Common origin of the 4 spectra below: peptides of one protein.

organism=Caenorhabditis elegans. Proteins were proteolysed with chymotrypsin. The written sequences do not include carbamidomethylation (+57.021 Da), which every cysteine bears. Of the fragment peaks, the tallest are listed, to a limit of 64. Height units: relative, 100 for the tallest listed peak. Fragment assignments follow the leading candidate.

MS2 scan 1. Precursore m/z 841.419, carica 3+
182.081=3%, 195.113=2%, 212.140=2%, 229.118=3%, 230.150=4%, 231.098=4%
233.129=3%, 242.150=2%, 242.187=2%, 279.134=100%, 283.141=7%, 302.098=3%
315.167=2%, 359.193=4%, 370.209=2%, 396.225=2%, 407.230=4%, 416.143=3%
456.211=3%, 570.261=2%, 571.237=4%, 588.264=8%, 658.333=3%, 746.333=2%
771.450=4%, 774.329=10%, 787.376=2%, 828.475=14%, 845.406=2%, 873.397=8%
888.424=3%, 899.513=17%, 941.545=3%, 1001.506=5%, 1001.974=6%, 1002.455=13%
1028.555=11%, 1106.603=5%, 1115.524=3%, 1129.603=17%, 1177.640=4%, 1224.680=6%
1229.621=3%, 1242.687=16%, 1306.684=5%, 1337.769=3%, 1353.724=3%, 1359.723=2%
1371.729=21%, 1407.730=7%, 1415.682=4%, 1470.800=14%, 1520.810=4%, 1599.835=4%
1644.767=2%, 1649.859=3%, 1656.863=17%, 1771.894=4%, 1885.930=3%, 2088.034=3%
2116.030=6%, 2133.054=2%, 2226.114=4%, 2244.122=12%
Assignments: 182.081 y1 +Y; 279.134 y2 +P; 407.230 y3 +K; 1106.603 y9; 1177.640 y10 +A; 1306.684 y11 +E; 1407.730 y12 +T; 1520.810 y13 +L; 1649.859 y14 +E; 230.150 b2 +KT; 359.193 b3 +E; 588.264 b5 +ND; 774.329 b7 +GE; 873.397 b8 +V; 1115.524 b10 +EL; 1001.974 b18++; 2116.030 b19 +L; 2244.122 b20 +K; 212.140 b2-H2O; 456.211 b4-NH3; 571.237 b5-NH3; 2226.114 b20-H2O; 746.333 a7; 845.406 a8; 2088.034 a19; 229.118 int(EV); 231.098 int(TE); 242.187 int(LK); 302.098 int(DGE); 416.143 int(ENDG); 771.450 int(PRFELK)
Rank 1: KTENDGEVELTEAGPRFELKPY (confidence 0.99)

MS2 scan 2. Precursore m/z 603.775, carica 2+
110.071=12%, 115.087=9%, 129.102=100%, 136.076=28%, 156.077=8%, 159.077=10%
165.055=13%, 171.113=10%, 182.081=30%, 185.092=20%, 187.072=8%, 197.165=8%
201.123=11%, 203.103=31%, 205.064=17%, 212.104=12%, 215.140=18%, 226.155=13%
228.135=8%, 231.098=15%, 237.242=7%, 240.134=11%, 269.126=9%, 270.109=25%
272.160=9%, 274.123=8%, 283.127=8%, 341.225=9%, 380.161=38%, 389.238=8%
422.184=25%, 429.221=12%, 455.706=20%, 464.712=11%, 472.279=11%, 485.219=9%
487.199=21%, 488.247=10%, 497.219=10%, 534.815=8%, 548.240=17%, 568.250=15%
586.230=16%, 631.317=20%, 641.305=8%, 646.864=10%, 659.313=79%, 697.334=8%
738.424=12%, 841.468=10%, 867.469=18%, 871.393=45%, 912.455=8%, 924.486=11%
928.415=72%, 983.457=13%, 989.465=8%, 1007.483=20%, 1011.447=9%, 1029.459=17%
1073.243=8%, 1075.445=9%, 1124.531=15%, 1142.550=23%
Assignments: 548.240 y5; 231.098 b2 +TE; 488.247 b4 +TR; 659.313 b6 +GN; 871.393 b8 +PD; 928.415 b9 +G; 464.712 b9++; 1075.445 b10 +M[Oxidation]; 215.140 y2-CH4SO; 272.160 y3-CH4SO; 912.455 y9-CH4SO; 641.305 b6-H2O; 455.706 b9-H2O++; 1011.447 b10-CH4SO; 203.103 a2; 631.317 a6; 269.126 int(GNP); 270.109 int(PDG); 429.221 int(TRGN)
Rank 1: TETRGNPDGM[Oxidation]L (confidence 0.99)

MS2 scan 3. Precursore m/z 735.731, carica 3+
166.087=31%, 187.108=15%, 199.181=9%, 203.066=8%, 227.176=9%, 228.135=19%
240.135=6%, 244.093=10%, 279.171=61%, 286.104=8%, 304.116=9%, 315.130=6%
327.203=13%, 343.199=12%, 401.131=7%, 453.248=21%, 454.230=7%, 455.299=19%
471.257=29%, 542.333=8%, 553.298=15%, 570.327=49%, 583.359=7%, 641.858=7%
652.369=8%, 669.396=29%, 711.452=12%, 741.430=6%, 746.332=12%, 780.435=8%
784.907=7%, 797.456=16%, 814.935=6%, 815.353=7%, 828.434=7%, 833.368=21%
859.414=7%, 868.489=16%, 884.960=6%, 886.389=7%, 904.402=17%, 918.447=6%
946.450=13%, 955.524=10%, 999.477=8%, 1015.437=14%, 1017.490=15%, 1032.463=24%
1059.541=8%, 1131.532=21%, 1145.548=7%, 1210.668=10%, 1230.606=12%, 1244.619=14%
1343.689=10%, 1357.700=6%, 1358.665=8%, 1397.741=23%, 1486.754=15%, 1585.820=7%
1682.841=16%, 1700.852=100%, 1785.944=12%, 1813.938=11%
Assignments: 166.087 y1 +F; 279.171 y2 +I; 343.199 b3 +DVK; 471.257 b4 +Q; 570.327 b5 +V; 669.396 b6 +V; 797.456 b7 +Q; 868.489 b8 +A; 955.524 b9 +S; 641.858 b12++ +KAQ; 1397.741 b13 +D; 1585.820 b15 +ST; 1700.852 b16 +D; 1813.938 b17 +L; 453.248 b4-H2O; 454.230 b4-NH3; 553.298 b5-NH3; 652.369 b6-NH3; 784.907 b15-NH3++; 1682.841 b16-H2O; 187.108 a2; 542.333 a5; 1785.944 a17; 199.181 int(LI-CO); 203.066 int(DS); 227.176 int(LI); 228.135 int(QV); 244.093 int(QD); 286.104 int(DST-H2O); 304.116 int(DST); 315.130 int(AQD); 327.203 int(QVV); 455.299 int(VKQV)
Rank 1: DVKQVVQASKAQDSTDLIIF (confidence 0.99)

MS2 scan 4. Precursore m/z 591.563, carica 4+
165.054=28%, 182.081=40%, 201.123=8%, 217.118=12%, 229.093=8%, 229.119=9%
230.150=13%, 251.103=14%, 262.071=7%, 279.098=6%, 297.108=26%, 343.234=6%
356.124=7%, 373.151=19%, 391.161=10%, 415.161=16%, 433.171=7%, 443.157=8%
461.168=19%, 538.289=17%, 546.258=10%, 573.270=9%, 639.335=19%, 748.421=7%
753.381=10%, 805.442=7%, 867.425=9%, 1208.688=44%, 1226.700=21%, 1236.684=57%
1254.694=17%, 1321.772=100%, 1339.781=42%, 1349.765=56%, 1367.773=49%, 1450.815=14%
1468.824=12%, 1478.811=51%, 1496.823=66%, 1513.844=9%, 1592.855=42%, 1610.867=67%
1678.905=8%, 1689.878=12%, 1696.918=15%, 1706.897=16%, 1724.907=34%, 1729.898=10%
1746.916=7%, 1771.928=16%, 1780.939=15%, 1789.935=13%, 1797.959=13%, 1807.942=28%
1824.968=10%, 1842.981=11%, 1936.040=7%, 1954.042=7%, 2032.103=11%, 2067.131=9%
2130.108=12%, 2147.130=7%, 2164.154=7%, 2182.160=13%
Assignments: 182.081 y1 +Y; 297.108 y2 +D; 538.289 y4 +KI; 639.335 y5 +T; 753.381 y6 +N; 867.425 y7 +N; 1254.694 b10; 1367.773 b11 +L; 1496.823 b12 +E; 1610.867 b13 +N; 1724.907 b14 +N; 1954.042 b16 +TK; 2067.131 b17 +I; 2182.160 b18 +D; 279.098 y2-H2O; 1236.684 b10-H2O; 1349.765 b11-H2O; 1478.811 b12-H2O; 1592.855 b13-H2O; 1706.897 b14-H2O; 1807.942 b15-H2O; 1936.040 b16-H2O; 2164.154 b18-H2O; 1226.700 a10; 1339.781 a11; 1468.824 a12; 1696.918 a14; 201.123 int(ID-CO); 229.093 int(NN); 229.119 int(ID); 230.150 int(TK); 343.234 int(TKI)
Rank 1: EEKREKIRNALENNTKIDY (confidence 0.99)

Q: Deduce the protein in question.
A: Brix domain-containing protein ZK795.3 (ZK795.3, O62518).

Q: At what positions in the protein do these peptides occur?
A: EEKREKIRNALENNTKIDY (26-44), DVKQVVQASKAQDSTDLIIF (115-134), TETRGNPDGML (135-145), KTENDGEVELTEAGPRFELKPY (230-251).

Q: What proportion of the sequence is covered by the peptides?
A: Together they cover 72 out of 292 residues (25%).